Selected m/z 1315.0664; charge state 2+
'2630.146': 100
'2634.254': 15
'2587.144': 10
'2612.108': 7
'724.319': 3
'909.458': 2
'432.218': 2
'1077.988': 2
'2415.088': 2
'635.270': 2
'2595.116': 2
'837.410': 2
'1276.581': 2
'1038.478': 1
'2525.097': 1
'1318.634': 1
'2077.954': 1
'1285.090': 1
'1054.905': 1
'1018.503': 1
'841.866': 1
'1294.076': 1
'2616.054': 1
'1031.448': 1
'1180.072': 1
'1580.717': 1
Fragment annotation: 432.218: y_4, 635.270: b_6, 724.319: y_6, 837.410: y_7, 1038.478: y_19-H2O 2+, 2525.097: y_23-NH3
Ranked matches:
  SEDFGVNEDLADSDARALYEAGER - 60%

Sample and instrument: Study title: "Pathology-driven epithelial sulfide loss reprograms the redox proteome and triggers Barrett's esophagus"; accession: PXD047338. Species of origin: Homo sapiens. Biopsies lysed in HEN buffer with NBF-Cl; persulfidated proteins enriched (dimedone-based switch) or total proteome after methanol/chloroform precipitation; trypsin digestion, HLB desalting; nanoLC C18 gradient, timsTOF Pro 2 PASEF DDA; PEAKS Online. Sample details: material: esophageal biopsy. Proteolysis: trypsin. Acquisition was done on timsTOF Pro 2.